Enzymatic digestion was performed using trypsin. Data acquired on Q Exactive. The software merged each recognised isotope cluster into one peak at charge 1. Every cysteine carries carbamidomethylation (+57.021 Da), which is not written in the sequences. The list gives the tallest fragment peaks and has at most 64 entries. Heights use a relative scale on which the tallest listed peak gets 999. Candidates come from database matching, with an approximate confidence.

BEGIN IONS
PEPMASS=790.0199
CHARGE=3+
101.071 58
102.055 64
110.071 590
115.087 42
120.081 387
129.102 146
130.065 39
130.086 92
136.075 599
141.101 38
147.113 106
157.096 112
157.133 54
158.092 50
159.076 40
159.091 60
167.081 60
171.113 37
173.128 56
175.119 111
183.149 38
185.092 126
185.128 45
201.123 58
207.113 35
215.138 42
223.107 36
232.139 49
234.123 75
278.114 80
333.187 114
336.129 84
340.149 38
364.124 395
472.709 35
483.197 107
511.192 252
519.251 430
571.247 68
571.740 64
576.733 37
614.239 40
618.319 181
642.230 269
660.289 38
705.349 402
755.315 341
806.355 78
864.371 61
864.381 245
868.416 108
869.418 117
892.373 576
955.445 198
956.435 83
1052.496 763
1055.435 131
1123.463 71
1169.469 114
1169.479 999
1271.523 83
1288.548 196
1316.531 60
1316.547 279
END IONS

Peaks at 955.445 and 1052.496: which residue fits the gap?
With a residue mass of 97.053, proline (P) matches the gap of 97.051.

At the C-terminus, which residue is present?
Residue: arginine (R).

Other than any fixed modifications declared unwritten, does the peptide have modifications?
Yes. Mods: cyclisation to pyroglutamate on the N-terminus.

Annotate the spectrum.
[(101.071, "immonium Q"), (102.055, "immonium E"), (110.071, "immonium H"), (120.081, "immonium F"), (129.102, "VG-CO internal"), (136.075, "immonium Y"), (157.096, "VG internal"), (158.092, "y1-NH3"), (159.076, "TG internal"), (167.081, "PS-H2O internal"), (175.119, "y1"), (185.092, "PS internal"), (223.107, "y4-NH3 2+"), (232.139, "y2"), (278.114, "YN internal"), (333.187, "y3"), (336.129, "a3"), (364.124, "b3"), (483.197, "a4"), (511.192, "b4"), (519.251, "y5"), (576.733, "b9-NH3 2+"), (614.239, "a5"), (618.319, "y6"), (642.230, "b5"), (705.349, "y7"), (755.315, "b6"), (864.381, "a7"), (868.416, "y8"), (869.418, "y8 M+1"), (892.373, "b7"), (955.445, "y9"), (1052.496, "y10"), (1055.435, "b8"), (1169.479, "b9"), (1288.548, "a10"), (1316.547, "b10")]

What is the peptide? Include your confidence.
[Gln->pyro-Glu]-QDHFMLHYNFPSYSVGETGR
Assignment confidence: secure, 99%

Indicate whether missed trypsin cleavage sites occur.
None present.

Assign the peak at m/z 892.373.
It is b7 at m/z 892.373: the first 7 residues (QDHFMLH), charge 1+.

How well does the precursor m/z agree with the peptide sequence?
The calculated m/z comes out at 790.0199, for an error of 0.0 ppm.